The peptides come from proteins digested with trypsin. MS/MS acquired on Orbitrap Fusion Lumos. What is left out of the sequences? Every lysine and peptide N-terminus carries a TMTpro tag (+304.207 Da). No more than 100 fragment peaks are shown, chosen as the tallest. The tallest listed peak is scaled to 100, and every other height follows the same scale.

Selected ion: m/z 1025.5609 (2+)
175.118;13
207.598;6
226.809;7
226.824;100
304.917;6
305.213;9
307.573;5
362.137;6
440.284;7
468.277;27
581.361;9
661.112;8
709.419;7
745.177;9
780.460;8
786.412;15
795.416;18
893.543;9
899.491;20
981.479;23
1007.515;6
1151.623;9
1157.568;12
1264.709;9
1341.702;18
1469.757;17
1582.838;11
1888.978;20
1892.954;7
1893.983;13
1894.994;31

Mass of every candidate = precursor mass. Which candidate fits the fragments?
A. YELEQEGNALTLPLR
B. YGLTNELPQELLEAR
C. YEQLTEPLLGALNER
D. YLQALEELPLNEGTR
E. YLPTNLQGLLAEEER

Choose D, YLQALEELPLNEGTR. Matched b and y ions per candidate: 3 for A, 3 for B, 3 for C, 14 for D and 5 for E.

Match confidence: high
Labelled peaks:
175.12: y1
305.21: tag ion
440.28: a1
468.28: b1
581.36: b2
709.42: b3
780.46: b4
786.41: y7
893.54: b5
899.49: y8
1151.62: b7
1157.57: y10
1264.71: b8
1341.70: y12
1469.76: y13
1582.84: y14